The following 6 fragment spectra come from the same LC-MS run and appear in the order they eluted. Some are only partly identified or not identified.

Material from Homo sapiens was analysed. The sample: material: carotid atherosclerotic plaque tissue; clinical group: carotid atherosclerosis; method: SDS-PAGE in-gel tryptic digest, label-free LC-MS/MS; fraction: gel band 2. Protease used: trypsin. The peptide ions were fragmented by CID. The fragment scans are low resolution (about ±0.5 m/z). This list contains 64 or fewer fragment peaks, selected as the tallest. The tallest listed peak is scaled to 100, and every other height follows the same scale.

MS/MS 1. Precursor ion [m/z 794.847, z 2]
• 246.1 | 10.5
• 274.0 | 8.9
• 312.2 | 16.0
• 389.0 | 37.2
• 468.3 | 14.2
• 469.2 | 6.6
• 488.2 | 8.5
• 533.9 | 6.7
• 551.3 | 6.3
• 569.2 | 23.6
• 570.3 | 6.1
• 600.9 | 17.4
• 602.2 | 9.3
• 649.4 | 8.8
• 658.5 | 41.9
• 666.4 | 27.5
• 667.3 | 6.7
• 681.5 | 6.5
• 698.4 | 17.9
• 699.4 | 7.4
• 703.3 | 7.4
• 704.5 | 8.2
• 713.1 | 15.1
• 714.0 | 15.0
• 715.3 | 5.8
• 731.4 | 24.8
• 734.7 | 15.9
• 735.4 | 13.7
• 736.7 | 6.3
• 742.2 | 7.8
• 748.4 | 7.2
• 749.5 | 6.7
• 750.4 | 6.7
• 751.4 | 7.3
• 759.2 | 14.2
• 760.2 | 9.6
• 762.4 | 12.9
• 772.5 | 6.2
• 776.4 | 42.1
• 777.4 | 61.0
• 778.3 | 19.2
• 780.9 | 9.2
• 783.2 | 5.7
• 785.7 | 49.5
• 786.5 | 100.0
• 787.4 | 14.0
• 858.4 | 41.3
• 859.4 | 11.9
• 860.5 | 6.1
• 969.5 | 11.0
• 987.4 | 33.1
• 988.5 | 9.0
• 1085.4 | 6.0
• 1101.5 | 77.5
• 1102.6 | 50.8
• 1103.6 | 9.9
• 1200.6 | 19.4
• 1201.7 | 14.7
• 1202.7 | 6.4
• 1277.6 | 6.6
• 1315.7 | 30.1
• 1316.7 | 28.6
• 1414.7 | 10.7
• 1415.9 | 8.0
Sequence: C[+71.0371]VDVNEC[+57.0215]ETGVHR, 70%; other, 30%
Peak annotations:
• 246.1 | 10.5 [a2+]
• 274.0 | 8.9 [b2+]
• 312.2 | 16.0 [y2+]
• 389.0 | 37.2 [b3+]
• 468.3 | 14.2 [y4+]
• 469.2 | 6.6 [?]
• 488.2 | 8.5 [b4+]
• 533.9 | 6.7 [?]
• 551.3 | 6.3 [?]
• 569.2 | 23.6 [y5+]
• 570.3 | 6.1 [y5+ isotope]
• 600.9 | 17.4 [y10++]
• 602.2 | 9.3 [b5+]
• 649.4 | 8.8 [y11-H2O++]
• 658.5 | 41.9 [y11++]
• 666.4 | 27.5 [?]
• 667.3 | 6.7 [?]
• 681.5 | 6.5 [?]
• 698.4 | 17.9 [y6+]
• 699.4 | 7.4 [y6+ isotope]
• 703.3 | 7.4 [a6+]
• 704.5 | 8.2 [?]
• 713.1 | 15.1 [?]
• 714.0 | 15.0 [?]
• 715.3 | 5.8 [?]
• 731.4 | 24.8 [b6+]
• 734.7 | 15.9 [?]
• 735.4 | 13.7 [?]
• 736.7 | 6.3 [?]
• 742.2 | 7.8 [?]
• 748.4 | 7.2 [?]
• 749.5 | 6.7 [?]
• 750.4 | 6.7 [?]
• 751.4 | 7.3 [?]
• 759.2 | 14.2 [?]
• 760.2 | 9.6 [?]
• 762.4 | 12.9 [?]
• 772.5 | 6.2 [?]
• 776.4 | 42.1 [?]
• 777.4 | 61.0 [?]
• 778.3 | 19.2 [?]
• 780.9 | 9.2 [?]
• 783.2 | 5.7 [?]
• 785.7 | 49.5 [parent-H2O++]
• 786.5 | 100.0 [?]
• 787.4 | 14.0 [?]
• 858.4 | 41.3 [y7+]
• 859.4 | 11.9 [y7+ isotope]
• 860.5 | 6.1 [?]
• 969.5 | 11.0 [y8-H2O+]
• 987.4 | 33.1 [y8+]
• 988.5 | 9.0 [y8+ isotope]
• 1085.4 | 6.0 [?]
• 1101.5 | 77.5 [y9+]
• 1102.6 | 50.8 [y9+ isotope]
• 1103.6 | 9.9 [?]
• 1200.6 | 19.4 [y10+]
• 1201.7 | 14.7 [y10+ isotope]
• 1202.7 | 6.4 [?]
• 1277.6 | 6.6 [b11+]
• 1315.7 | 30.1 [y11+]
• 1316.7 | 28.6 [y11+ isotope]
• 1414.7 | 10.7 [y12+]
• 1415.9 | 8.0 [?]

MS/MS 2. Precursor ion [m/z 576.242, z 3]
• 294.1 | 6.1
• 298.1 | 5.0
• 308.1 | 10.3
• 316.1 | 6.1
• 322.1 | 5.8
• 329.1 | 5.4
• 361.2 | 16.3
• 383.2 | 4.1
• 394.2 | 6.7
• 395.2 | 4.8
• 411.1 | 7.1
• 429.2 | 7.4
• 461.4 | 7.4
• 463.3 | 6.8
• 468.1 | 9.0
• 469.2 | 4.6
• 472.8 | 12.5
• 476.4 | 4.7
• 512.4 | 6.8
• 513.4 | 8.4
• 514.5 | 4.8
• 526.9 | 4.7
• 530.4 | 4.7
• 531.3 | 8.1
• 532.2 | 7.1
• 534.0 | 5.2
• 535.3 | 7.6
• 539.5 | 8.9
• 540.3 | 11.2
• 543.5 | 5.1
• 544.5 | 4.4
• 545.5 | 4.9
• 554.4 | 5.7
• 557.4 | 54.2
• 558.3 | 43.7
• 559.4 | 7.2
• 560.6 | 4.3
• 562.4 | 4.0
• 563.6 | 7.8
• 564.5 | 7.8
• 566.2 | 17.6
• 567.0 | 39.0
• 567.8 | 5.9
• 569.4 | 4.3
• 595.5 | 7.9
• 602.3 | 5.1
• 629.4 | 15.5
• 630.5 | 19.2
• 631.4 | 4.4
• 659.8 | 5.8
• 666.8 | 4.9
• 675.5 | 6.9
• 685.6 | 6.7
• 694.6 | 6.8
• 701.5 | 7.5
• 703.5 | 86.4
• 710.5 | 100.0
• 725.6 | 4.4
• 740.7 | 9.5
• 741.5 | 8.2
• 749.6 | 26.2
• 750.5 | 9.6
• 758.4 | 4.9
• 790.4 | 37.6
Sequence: FC[+57.0215]SEAQFE[+14.0157]C[+57.0215]QNHR, 80%; other, 20%
Peak annotations:
• 294.1 | 6.1 [?]
• 298.1 | 5.0 [?]
• 308.1 | 10.3 [b2+]
• 316.1 | 6.1 [?]
• 322.1 | 5.8 [?]
• 329.1 | 5.4 [?]
• 361.2 | 16.3 [?]
• 383.2 | 4.1 [?]
• 394.2 | 6.7 [?]
• 395.2 | 4.8 [?]
• 411.1 | 7.1 [?]
• 429.2 | 7.4 [?]
• 461.4 | 7.4 [?]
• 463.3 | 6.8 [?]
• 468.1 | 9.0 [?]
• 469.2 | 4.6 [?]
• 472.8 | 12.5 [?]
• 476.4 | 4.7 [?]
• 512.4 | 6.8 [?]
• 513.4 | 8.4 [?]
• 514.5 | 4.8 [?]
• 526.9 | 4.7 [?]
• 530.4 | 4.7 [?]
• 531.3 | 8.1 [?]
• 532.2 | 7.1 [?]
• 534.0 | 5.2 [?]
• 535.3 | 7.6 [?]
• 539.5 | 8.9 [?]
• 540.3 | 11.2 [?]
• 543.5 | 5.1 [?]
• 544.5 | 4.4 [?]
• 545.5 | 4.9 [?]
• 554.4 | 5.7 [y4+]
• 557.4 | 54.2 [?]
• 558.3 | 43.7 [?]
• 559.4 | 7.2 [?]
• 560.6 | 4.3 [?]
• 562.4 | 4.0 [?]
• 563.6 | 7.8 [?]
• 564.5 | 7.8 [?]
• 566.2 | 17.6 [?]
• 567.0 | 39.0 [y8++]
• 567.8 | 5.9 [?]
• 569.4 | 4.3 [?]
• 595.5 | 7.9 [?]
• 602.3 | 5.1 [?]
• 629.4 | 15.5 [?]
• 630.5 | 19.2 [?]
• 631.4 | 4.4 [?]
• 659.8 | 5.8 [?]
• 666.8 | 4.9 [?]
• 675.5 | 6.9 [?]
• 685.6 | 6.7 [?]
• 694.6 | 6.8 [?]
• 701.5 | 7.5 [?]
• 703.5 | 86.4 [?]
• 710.5 | 100.0 [y11++]
• 725.6 | 4.4 [?]
• 740.7 | 9.5 [?]
• 741.5 | 8.2 [?]
• 749.6 | 26.2 [?]
• 750.5 | 9.6 [?]
• 758.4 | 4.9 [?]
• 790.4 | 37.6 [y12++]

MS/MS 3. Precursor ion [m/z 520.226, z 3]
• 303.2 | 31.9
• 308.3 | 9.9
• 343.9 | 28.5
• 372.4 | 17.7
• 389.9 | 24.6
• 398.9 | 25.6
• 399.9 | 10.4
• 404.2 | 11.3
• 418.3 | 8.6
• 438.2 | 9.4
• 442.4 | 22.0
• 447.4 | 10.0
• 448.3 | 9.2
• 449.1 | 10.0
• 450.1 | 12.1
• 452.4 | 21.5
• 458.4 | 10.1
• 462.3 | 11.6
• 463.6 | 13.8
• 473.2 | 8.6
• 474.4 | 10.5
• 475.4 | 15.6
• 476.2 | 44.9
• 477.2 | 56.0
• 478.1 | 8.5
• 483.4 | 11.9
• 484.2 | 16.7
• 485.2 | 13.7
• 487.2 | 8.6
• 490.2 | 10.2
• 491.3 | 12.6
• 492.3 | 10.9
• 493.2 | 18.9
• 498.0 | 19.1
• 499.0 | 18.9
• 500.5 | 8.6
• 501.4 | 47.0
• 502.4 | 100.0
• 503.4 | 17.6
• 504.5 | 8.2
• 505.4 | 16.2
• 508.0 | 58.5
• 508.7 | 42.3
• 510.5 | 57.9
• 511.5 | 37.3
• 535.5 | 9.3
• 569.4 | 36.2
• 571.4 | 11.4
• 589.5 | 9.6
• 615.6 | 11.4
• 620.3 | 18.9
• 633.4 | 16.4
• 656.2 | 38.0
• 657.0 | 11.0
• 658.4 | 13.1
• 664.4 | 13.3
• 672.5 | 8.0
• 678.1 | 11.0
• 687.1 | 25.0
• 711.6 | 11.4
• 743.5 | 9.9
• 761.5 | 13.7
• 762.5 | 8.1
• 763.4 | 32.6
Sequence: DNC[+71.0371]PYVYNTDQR, 40%; other, 60%
Peak annotations:
• 303.2 | 31.9 [y2+]
• 308.3 | 9.9 [?]
• 343.9 | 28.5 [?]
• 372.4 | 17.7 [?]
• 389.9 | 24.6 [?]
• 398.9 | 25.6 [y6++]
• 399.9 | 10.4 [?]
• 404.2 | 11.3 [b3+]
• 418.3 | 8.6 [y3+]
• 438.2 | 9.4 [?]
• 442.4 | 22.0 [?]
• 447.4 | 10.0 [?]
• 448.3 | 9.2 [?]
• 449.1 | 10.0 [?]
• 450.1 | 12.1 [?]
• 452.4 | 21.5 [?]
• 458.4 | 10.1 [?]
• 462.3 | 11.6 [?]
• 463.6 | 13.8 [?]
• 473.2 | 8.6 [?]
• 474.4 | 10.5 [?]
• 475.4 | 15.6 [?]
• 476.2 | 44.9 [?]
• 477.2 | 56.0 [?]
• 478.1 | 8.5 [?]
• 483.4 | 11.9 [?]
• 484.2 | 16.7 [?]
• 485.2 | 13.7 [?]
• 487.2 | 8.6 [?]
• 490.2 | 10.2 [?]
• 491.3 | 12.6 [?]
• 492.3 | 10.9 [?]
• 493.2 | 18.9 [?]
• 498.0 | 19.1 [?]
• 499.0 | 18.9 [?]
• 500.5 | 8.6 [?]
• 501.4 | 47.0 [?]
• 502.4 | 100.0 [?]
• 503.4 | 17.6 [?]
• 504.5 | 8.2 [?]
• 505.4 | 16.2 [?]
• 508.0 | 58.5 [?]
• 508.7 | 42.3 [?]
• 510.5 | 57.9 [?]
• 511.5 | 37.3 [?]
• 535.5 | 9.3 [?]
• 569.4 | 36.2 [?]
• 571.4 | 11.4 [b9++]
• 589.5 | 9.6 [?]
• 615.6 | 11.4 [?]
• 620.3 | 18.9 [?]
• 633.4 | 16.4 [y5+]
• 656.2 | 38.0 [?]
• 657.0 | 11.0 [?]
• 658.4 | 13.1 [?]
• 664.4 | 13.3 [b5+]
• 672.5 | 8.0 [?]
• 678.1 | 11.0 [?]
• 687.1 | 25.0 [?]
• 711.6 | 11.4 [?]
• 743.5 | 9.9 [?]
• 761.5 | 13.7 [?]
• 762.5 | 8.1 [?]
• 763.4 | 32.6 [b6+]

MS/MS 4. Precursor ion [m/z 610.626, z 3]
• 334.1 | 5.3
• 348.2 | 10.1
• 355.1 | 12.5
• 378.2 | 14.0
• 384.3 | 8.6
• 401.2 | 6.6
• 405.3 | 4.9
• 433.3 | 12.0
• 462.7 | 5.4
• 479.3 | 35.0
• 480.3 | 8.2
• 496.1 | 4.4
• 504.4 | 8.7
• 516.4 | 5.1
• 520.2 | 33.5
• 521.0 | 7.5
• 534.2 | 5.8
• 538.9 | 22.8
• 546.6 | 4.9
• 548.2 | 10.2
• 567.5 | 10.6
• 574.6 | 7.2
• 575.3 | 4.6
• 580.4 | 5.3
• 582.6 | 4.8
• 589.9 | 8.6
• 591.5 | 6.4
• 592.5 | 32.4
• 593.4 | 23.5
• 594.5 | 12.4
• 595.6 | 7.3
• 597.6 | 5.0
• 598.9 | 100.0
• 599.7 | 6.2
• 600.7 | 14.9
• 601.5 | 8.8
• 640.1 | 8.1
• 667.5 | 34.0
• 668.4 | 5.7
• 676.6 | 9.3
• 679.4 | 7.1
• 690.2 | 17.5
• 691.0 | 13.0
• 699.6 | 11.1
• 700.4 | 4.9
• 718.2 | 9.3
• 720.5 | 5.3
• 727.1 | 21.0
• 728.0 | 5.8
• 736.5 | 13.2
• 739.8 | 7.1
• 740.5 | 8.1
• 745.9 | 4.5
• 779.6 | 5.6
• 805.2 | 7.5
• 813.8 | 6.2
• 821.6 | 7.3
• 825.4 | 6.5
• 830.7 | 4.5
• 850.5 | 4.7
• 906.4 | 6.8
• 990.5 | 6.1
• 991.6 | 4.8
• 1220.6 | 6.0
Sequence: LGYVTADGETSGSITC[+71.0371]GK, 75%; other, 25%
Peak annotations:
• 334.1 | 5.3 [b3+]
• 348.2 | 10.1 [?]
• 355.1 | 12.5 [?]
• 378.2 | 14.0 [y3+]
• 384.3 | 8.6 [?]
• 401.2 | 6.6 [?]
• 405.3 | 4.9 [a4+]
• 433.3 | 12.0 [b4+]
• 462.7 | 5.4 [y9++]
• 479.3 | 35.0 [y4+]
• 480.3 | 8.2 [y4+ isotope]
• 496.1 | 4.4 [?]
• 504.4 | 8.7 [b10++]
• 516.4 | 5.1 [b5-H2O+]
• 520.2 | 33.5 [?]
• 521.0 | 7.5 [?]
• 534.2 | 5.8 [b5+]
• 538.9 | 22.8 [b11-H2O++]
• 546.6 | 4.9 [?]
• 548.2 | 10.2 [b11++]
• 567.5 | 10.6 [b12-H2O++]
• 574.6 | 7.2 [?]
• 575.3 | 4.6 [?]
• 580.4 | 5.3 [?]
• 582.6 | 4.8 [?]
• 589.9 | 8.6 [?]
• 591.5 | 6.4 [?]
• 592.5 | 32.4 [y5+]
• 593.4 | 23.5 [?]
• 594.5 | 12.4 [?]
• 595.6 | 7.3 [?]
• 597.6 | 5.0 [?]
• 598.9 | 100.0 [?]
• 599.7 | 6.2 [?]
• 600.7 | 14.9 [?]
• 601.5 | 8.8 [?]
• 640.1 | 8.1 [y13-H2O++]
• 667.5 | 34.0 [b14-H2O++]
• 668.4 | 5.7 [?]
• 676.6 | 9.3 [b14++]
• 679.4 | 7.1 [y6+]
• 690.2 | 17.5 [?]
• 691.0 | 13.0 [?]
• 699.6 | 11.1 [y14++]
• 700.4 | 4.9 [?]
• 718.2 | 9.3 [b15-H2O++]
• 720.5 | 5.3 [b7+]
• 727.1 | 21.0 [b15++]
• 728.0 | 5.8 [?]
• 736.5 | 13.2 [y7+]
• 739.8 | 7.1 [?]
• 740.5 | 8.1 [?]
• 745.9 | 4.5 [?]
• 779.6 | 5.6 [?]
• 805.2 | 7.5 [?]
• 813.8 | 6.2 [?]
• 821.6 | 7.3 [?]
• 825.4 | 6.5 [?]
• 830.7 | 4.5 [y16++]
• 850.5 | 4.7 [?]
• 906.4 | 6.8 [b9+]
• 990.5 | 6.1 [?]
• 991.6 | 4.8 [?]
• 1220.6 | 6.0 [b13-H2O+]

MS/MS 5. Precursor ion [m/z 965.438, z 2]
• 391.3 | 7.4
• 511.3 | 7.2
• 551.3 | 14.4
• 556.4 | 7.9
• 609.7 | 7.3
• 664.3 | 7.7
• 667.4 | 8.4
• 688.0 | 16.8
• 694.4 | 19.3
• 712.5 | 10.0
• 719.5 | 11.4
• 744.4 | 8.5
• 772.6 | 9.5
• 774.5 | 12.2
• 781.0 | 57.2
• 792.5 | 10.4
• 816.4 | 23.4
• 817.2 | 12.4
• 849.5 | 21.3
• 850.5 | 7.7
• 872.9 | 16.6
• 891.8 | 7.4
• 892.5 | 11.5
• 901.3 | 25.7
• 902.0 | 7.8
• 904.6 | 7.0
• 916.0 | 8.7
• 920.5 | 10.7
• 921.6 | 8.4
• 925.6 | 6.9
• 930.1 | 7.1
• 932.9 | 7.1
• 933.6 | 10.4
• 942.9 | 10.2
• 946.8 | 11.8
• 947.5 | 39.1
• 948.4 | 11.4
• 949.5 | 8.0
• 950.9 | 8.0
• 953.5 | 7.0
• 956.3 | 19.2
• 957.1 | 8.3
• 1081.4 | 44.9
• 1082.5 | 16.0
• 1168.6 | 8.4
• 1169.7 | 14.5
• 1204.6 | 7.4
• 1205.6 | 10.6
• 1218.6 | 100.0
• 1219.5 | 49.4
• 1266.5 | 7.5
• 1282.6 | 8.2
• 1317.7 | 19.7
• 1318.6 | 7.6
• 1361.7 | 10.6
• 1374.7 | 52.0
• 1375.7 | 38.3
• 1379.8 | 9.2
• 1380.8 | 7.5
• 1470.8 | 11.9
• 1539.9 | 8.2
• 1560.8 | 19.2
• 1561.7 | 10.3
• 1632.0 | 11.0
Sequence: unidentified

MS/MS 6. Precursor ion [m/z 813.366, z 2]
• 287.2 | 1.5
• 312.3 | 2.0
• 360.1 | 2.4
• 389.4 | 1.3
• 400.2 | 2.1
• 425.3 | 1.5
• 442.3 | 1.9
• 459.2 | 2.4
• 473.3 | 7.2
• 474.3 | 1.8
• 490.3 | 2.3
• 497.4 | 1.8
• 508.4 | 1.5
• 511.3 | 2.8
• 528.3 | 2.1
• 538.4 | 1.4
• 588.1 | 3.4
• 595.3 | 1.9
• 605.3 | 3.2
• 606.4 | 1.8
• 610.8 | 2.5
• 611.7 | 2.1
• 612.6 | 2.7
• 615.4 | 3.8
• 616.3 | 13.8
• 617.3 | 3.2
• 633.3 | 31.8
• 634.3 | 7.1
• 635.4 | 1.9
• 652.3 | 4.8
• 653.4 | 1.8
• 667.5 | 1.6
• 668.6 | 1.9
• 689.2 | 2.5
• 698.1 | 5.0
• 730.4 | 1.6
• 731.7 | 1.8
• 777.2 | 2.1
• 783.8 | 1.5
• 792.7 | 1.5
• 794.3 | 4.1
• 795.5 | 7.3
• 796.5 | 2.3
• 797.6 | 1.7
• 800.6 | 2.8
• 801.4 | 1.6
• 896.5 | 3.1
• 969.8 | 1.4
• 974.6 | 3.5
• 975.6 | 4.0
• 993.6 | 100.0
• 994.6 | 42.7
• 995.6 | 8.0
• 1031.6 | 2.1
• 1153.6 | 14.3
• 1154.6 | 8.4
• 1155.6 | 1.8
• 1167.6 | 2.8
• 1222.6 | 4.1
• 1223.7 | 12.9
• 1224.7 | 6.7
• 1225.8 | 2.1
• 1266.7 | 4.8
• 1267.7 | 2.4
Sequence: GC[+71.0371]QLC[+57.0215]PPFGSEGFR, 75%; other, 25%
Peak annotations:
• 287.2 | 1.5 [?]
• 312.3 | 2.0 [?]
• 360.1 | 2.4 [b3+]
• 389.4 | 1.3 [?]
• 400.2 | 2.1 [y7++]
• 425.3 | 1.5 [?]
• 442.3 | 1.9 [?]
• 459.2 | 2.4 [?]
• 473.3 | 7.2 [b4+]
• 474.3 | 1.8 [b4+ isotope]
• 490.3 | 2.3 [y4-H2O+]
• 497.4 | 1.8 [?]
• 508.4 | 1.5 [?]
• 511.3 | 2.8 [?]
• 528.3 | 2.1 [?]
• 538.4 | 1.4 [?]
• 588.1 | 3.4 [?]
• 595.3 | 1.9 [y5+]
• 605.3 | 3.2 [a5+]
• 606.4 | 1.8 [?]
• 610.8 | 2.5 [?]
• 611.7 | 2.1 [?]
• 612.6 | 2.7 [?]
• 615.4 | 3.8 [b5-H2O+]
• 616.3 | 13.8 [b5-NH3+]
• 617.3 | 3.2 [b5-NH3+ isotope]
• 633.3 | 31.8 [b5+]
• 634.3 | 7.1 [?]
• 635.4 | 1.9 [?]
• 652.3 | 4.8 [y6+]
• 653.4 | 1.8 [y6+ isotope]
• 667.5 | 1.6 [?]
• 668.6 | 1.9 [?]
• 689.2 | 2.5 [?]
• 698.1 | 5.0 [y12++]
• 730.4 | 1.6 [?]
• 731.7 | 1.8 [?]
• 777.2 | 2.1 [?]
• 783.8 | 1.5 [?]
• 792.7 | 1.5 [?]
• 794.3 | 4.1 [?]
• 795.5 | 7.3 [?]
• 796.5 | 2.3 [?]
• 797.6 | 1.7 [?]
• 800.6 | 2.8 [?]
• 801.4 | 1.6 [?]
• 896.5 | 3.1 [y8+]
• 969.8 | 1.4 [?]
• 974.6 | 3.5 [b8+]
• 975.6 | 4.0 [y9-H2O+]
• 993.6 | 100.0 [y9+]
• 994.6 | 42.7 [y9+ isotope]
• 995.6 | 8.0 [?]
• 1031.6 | 2.1 [b9+]
• 1153.6 | 14.3 [y10+]
• 1154.6 | 8.4 [y10+ isotope]
• 1155.6 | 1.8 [?]
• 1167.6 | 2.8 [?]
• 1222.6 | 4.1 [?]
• 1223.7 | 12.9 [?]
• 1224.7 | 6.7 [?]
• 1225.8 | 2.1 [?]
• 1266.7 | 4.8 [y11+]
• 1267.7 | 2.4 [y11+ isotope]